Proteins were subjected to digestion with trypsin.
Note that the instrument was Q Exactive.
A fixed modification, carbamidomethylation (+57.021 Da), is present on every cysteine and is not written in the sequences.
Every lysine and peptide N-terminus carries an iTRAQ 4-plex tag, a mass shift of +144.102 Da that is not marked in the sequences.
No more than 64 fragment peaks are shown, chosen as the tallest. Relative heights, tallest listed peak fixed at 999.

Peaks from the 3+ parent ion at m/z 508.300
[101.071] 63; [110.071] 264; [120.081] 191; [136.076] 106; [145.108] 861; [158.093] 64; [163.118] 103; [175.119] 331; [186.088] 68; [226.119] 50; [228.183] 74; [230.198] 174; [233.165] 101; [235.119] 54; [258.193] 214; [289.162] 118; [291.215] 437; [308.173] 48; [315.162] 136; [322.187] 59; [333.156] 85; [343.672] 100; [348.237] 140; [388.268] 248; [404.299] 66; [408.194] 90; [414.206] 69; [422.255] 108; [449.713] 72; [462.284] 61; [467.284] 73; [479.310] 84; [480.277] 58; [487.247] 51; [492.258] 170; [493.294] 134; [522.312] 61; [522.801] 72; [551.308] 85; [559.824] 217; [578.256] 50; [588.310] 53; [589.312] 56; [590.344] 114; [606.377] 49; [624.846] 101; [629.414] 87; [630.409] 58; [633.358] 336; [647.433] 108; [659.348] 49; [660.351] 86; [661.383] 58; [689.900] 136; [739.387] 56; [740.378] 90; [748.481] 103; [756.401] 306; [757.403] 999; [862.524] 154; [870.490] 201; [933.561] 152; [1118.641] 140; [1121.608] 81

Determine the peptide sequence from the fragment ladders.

Precursor: m/z 508.300; charge: 3+; neutral mass: 1521.878 Da.

y ions read from the C-terminal end; the starting point is water plus a proton (19.018):
y1 175.119: +156.101 = R
y? 647.433: +472.314 = a gap, left open
y? 748.481: +101.048 = T
y? 862.524: +114.043 = N
y? 933.561: +71.037 = A
y? 1118.641: +185.080 = tentatively A + N, or G + Q, order unknown
Whole peptide (MH+) minus the last y ion: 404.24 = tentatively F + L/I, after taking off the terminal +144.10, order unknown

b series | from N-terminus | start H+ (1.007):
b1 258.193: +257.186 = L/I with the terminal +144.10
b3 462.284: +204.091 = tentatively F + G, order unknown
b4 590.344: +128.060 = Q
b5 661.383: +71.039 = A

The complement of y 1118.641 lies 147.06 from b 258.193: F
The complement of y 1118.641 lies 57.03 from b 462.284: G

What the steps support is LFGQANT<472.314>R; they leave the rest open. I and L are not distinguished.

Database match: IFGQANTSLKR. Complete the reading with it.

SLK[iTRAQ4plex] accounts for the 472.314 gap (calc. 472.313).
The whole peptide comes to 1521.887 Da, against 1521.878 measured.

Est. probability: 99%
Fragment ions:
immonium Q	101.07
immonium F	120.08
intact tag	145.11
y1-NH3	158.09
y1	175.12
GQ internal	186.09
a1	230.20
b1	258.19
FGQ internal	333.16
b3	462.28
y7^2+	467.28
y8-H2O^2+	522.31
y8-NH3^2+	522.80
y9-NH3^2+	551.31
y9^2+	559.82
b4	590.34
y10-NH3^2+	624.85
y4-NH3	630.41
y10^2+	633.36
y4	647.43
b5	661.38
y5	748.48
y6	862.52
y7	933.56
y9	1118.64